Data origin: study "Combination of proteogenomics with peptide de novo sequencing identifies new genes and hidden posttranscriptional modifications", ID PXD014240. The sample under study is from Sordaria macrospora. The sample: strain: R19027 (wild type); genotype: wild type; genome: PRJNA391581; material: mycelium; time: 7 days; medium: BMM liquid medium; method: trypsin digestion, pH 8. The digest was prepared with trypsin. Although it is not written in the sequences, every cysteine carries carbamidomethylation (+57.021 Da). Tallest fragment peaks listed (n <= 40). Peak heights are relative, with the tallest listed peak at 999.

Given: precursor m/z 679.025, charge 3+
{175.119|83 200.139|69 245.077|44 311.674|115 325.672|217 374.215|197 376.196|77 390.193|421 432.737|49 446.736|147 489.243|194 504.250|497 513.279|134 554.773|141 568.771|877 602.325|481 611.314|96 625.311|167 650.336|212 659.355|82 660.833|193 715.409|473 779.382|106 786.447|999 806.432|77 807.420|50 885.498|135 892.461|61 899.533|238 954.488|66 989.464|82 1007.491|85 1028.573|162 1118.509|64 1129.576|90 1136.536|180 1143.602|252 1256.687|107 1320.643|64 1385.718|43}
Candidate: NRELHELDEIAILDQAR
Probability correct: 99%
PTMs: none
Molecular formula: C86H143N27O30
Intensity explained: 84%
Bonds covered: 12 of 16
Source protein: Uncharacterized protein (SMACR_00634, A0A8S8ZTG5)
Organism: Sordaria macrospora
Fragment assignments:
mz,ion
175.119,y1
245.077,internal DE
325.672,b5^2+
374.215,y3
390.193,b6^2+
446.736,b7^2+
489.243,y4
504.250,b8^2+
513.279,b4
568.771,b9^2+
602.325,y5
625.311,b10^2+
650.336,b5
660.833,b11^2+
715.409,y6
779.382,b6
786.447,y7
892.461,b7
899.533,y8
1007.491,b8
1028.573,y9
1136.536,b9
1143.602,y10
1256.687,y11
1385.718,y12